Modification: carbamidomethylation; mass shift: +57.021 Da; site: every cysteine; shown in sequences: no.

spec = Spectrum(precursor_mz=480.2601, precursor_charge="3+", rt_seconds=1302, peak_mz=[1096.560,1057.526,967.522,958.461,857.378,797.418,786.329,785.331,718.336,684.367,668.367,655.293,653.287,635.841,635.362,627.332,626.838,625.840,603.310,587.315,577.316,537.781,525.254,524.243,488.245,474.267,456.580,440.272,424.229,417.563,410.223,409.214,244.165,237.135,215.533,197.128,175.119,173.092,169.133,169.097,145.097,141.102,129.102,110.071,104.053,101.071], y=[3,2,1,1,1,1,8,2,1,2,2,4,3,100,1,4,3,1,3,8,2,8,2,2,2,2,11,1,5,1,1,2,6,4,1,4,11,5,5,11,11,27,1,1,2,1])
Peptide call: APPVVTRDEVAER - confident, 99%
Molecular formula: C61H103N19O21 | Calculated mass: 1437.7576 Da | Precursor error: +0.6 ppm | Intensity explained: 75% | Bonds covered: 9 of 12 | Protein's organism: Frankia alni | Neutral mass: 1437.758 Da | Termini: one end was not made by the enzyme | Residues the ladder does not order: T6-R7, V10-E12
Marked peaks:
175.12: y1
474.27: y4
603.31: y5
718.34: y6
488.25: y8 2+
537.78: y9 2+
587.32: y10 2+
635.84: y11 2+
424.23: y11 3+
684.37: y12 2+
456.58: y12 3+
169.10: b2
958.46: y8-NH3
1057.53: y9-NH3
626.84: y11-H2O 2+
627.33: y11-NH3 2+
410.22: b8-NH3 2+
141.10: a2
169.13: internal-PV-CO
197.13: internal-PV

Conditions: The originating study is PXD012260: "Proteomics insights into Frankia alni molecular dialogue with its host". Source organism: Frankia alni ACN14a. Recorded for this sample: strain: ACN14a. Digest: trypsin. What were the spectra measured on? Q Exactive.